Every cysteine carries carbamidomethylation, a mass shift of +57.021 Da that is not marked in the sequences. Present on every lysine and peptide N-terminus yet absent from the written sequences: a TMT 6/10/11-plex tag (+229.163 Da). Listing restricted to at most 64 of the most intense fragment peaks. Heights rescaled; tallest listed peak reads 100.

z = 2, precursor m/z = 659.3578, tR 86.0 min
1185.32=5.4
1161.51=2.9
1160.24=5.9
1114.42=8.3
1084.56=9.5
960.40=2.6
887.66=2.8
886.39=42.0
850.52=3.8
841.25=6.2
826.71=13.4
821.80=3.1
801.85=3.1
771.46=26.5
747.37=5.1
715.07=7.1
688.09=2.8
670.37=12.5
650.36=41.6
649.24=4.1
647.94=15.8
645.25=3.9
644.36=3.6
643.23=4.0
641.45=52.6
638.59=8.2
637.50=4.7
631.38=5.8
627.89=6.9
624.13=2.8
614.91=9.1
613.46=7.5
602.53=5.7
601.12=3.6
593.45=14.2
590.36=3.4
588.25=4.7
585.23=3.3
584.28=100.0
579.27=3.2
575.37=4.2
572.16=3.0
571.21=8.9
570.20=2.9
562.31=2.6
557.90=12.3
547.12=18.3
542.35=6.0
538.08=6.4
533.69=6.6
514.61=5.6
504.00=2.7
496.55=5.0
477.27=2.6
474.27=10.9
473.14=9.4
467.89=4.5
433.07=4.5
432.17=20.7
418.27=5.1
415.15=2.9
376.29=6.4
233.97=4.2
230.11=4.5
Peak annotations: y2 at 233.97; y4-NH3 at 415.15; y4 at 432.17; y4 M+1 at 433.07; y5 at 547.12; b3 at 571.21; b3 M+1 at 572.16; p-H2O++ at 650.36; b4 at 670.37; y7 at 747.37; b5 at 771.46; b6 at 886.39; b8 at 1084.56
Suggested sequence: LEVVTDPTTN
Match confidence: near certain
Chemical formula: C54[13C]4H97N12[15N]O21
Calculated monoisotopic mass: 1316.7027 Da
Mass error: -1.2 ppm
Intensity explained: 32%
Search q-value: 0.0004
Protein: Cadherin-17 (Cdh17, Q9R100)
Protein positions: 499-508
Taxon: Mus musculus
Termini: one end was not made by the enzyme
Residues the ladder does not order: L1-V3, P7-T8, T9-N10

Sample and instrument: Derived from Mus musculus. Recorded for this sample: material: jejunal tissue. Cleaved with trypsin. The measurements used Orbitrap Fusion Lumos as the mass spectrometer and CID for fragmentation. Fragment tolerance: 0.5 m/z.